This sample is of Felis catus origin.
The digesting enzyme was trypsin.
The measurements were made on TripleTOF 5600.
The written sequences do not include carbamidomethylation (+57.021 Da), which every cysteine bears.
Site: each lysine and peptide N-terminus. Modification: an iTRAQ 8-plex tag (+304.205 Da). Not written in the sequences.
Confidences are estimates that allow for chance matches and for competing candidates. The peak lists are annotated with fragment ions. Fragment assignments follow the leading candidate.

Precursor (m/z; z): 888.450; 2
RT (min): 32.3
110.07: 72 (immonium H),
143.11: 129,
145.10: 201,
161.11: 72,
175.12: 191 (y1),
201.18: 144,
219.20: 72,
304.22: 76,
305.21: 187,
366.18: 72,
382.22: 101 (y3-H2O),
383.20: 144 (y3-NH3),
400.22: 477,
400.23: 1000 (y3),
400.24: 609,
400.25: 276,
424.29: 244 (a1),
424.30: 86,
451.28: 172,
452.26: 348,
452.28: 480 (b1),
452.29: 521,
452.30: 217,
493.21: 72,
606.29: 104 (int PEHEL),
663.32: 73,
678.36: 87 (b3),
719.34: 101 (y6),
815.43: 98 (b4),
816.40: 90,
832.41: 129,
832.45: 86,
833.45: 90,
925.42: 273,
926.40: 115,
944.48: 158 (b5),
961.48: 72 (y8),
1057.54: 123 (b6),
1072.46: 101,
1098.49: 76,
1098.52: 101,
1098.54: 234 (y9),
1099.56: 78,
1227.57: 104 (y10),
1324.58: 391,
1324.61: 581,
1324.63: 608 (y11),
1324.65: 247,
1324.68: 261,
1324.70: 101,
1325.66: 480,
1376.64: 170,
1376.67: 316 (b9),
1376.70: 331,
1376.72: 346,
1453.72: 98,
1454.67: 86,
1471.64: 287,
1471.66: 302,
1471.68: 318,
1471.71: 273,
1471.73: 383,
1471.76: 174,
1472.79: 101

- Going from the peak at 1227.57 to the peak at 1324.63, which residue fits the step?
  The two peaks differ by 97.06; this matches proline (P), residue mass 97.05.

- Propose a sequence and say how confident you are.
  FPEHELGFDPQR (secure)

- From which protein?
  Hypoxia up-regulated protein 1 (HYOU1, A0ABI7ZPE1), residues 120 to 131.